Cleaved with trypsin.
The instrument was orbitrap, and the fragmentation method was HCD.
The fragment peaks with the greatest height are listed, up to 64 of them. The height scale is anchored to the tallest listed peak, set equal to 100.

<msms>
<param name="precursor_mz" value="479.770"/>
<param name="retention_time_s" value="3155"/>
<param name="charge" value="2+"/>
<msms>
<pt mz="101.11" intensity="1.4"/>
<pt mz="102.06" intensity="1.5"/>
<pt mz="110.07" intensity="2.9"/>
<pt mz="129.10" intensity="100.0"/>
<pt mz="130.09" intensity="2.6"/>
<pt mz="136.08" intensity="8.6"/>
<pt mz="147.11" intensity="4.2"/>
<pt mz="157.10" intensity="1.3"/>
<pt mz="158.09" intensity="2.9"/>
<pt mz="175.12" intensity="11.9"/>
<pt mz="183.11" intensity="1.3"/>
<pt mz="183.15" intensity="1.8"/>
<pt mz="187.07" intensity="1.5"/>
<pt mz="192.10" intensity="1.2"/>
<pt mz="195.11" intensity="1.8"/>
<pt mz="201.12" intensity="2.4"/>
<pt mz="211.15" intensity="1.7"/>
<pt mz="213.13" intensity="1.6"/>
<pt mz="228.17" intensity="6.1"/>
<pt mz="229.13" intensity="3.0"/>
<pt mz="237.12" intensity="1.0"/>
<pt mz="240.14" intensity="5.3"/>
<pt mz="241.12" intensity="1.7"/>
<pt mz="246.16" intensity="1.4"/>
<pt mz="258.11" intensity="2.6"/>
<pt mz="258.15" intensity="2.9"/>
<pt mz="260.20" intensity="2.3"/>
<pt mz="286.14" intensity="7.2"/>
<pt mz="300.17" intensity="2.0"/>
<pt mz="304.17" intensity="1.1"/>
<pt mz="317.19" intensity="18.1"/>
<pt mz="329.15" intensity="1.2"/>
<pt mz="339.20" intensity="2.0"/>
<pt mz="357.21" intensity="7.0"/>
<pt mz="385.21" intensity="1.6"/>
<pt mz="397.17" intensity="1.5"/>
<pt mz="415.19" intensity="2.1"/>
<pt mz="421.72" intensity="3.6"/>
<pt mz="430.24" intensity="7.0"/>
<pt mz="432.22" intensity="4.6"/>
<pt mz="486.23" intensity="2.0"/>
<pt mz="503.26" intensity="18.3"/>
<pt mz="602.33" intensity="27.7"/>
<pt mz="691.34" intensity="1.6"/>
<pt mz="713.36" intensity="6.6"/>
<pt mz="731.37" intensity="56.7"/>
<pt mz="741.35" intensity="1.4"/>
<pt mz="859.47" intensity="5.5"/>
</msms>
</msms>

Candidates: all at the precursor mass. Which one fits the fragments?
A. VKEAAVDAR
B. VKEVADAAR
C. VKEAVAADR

VKEVADAAR, listed as B.

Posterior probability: 0.99
Peak identities: y1 = 175.12, y2 = 246.16, y3 = 317.19, y4 = 432.22, y5 = 503.26, y6 = 602.33, y7 = 731.37, y8 = 859.47, y8^2 = 430.24, b2 = 228.17, b3 = 357.21, y1-NH3 = 158.09, y2-NH3 = 229.13, y3-NH3 = 300.17, y4-NH3 = 415.19, y5-NH3 = 486.23, y7-H2O = 713.36, y8-NH3^2 = 421.72, b2-NH3 = 211.15, b3-H2O = 339.20, int(AD) = 187.07, int(KE-H2O) = 240.14, int(ADA) = 258.11, int(KE) = 258.15, int(VAD) = 286.14, int(ADAA) = 329.15, imm K = 101.11, imm E = 102.06